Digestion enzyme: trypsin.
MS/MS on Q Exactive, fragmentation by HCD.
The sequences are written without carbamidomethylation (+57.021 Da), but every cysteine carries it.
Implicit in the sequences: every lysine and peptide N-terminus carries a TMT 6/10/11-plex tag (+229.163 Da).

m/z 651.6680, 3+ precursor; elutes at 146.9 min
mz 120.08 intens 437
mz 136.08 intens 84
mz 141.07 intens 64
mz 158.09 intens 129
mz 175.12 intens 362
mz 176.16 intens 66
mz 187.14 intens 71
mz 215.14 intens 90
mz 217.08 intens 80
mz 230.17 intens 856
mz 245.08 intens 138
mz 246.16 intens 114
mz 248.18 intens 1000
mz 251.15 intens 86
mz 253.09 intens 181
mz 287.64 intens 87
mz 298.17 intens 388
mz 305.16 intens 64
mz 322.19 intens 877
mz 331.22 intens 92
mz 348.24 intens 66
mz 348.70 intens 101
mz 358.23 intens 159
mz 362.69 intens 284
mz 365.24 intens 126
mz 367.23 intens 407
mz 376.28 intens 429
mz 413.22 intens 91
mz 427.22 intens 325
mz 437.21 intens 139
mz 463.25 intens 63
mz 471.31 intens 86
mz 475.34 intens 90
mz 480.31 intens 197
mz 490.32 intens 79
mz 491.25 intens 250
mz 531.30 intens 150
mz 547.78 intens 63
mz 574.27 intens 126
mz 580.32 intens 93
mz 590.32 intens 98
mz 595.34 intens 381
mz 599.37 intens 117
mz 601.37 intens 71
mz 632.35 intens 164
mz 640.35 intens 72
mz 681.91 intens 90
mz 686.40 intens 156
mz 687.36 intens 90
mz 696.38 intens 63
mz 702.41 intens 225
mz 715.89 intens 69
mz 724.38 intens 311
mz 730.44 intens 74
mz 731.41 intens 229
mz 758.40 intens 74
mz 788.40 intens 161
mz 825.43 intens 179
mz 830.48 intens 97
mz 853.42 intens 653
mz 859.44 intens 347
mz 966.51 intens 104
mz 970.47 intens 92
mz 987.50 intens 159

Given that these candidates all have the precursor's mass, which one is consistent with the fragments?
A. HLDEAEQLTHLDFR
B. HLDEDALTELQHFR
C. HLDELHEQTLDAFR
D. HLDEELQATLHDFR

Candidate D, HLDEELQATLHDFR.

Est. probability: 90%
Matched peaks: 175.12 = y1 +R, 322.19 = y2 +F, 437.21 = y3 +D, 574.27 = y4 +H, 287.64 = y4++, 687.36 = y5 +L, 788.40 = y6 +T, 859.44 = y7 +A, 987.50 = y8 +Q, 367.23 = b1 +H, 480.31 = b2 +L, 595.34 = b3 +D, 298.17 = b3++, 724.38 = b4 +E, 362.69 = b4++, 853.42 = b5 +E, 427.22 = b5++, 966.51 = b6 +L, 547.78 = b7++ +Q, 158.09 = y1-NH3, 305.16 = y2-NH3, 970.47 = y8-NH3, 696.38 = a4, 825.43 = a5, 187.14 = int. TL-CO, 215.14 = int. TL, 217.08 = int. DE-CO, 245.08 = int. DE, 251.15 = int. LH, 253.09 = int. HD, 120.08 = immonium F, 230.17 = tag ion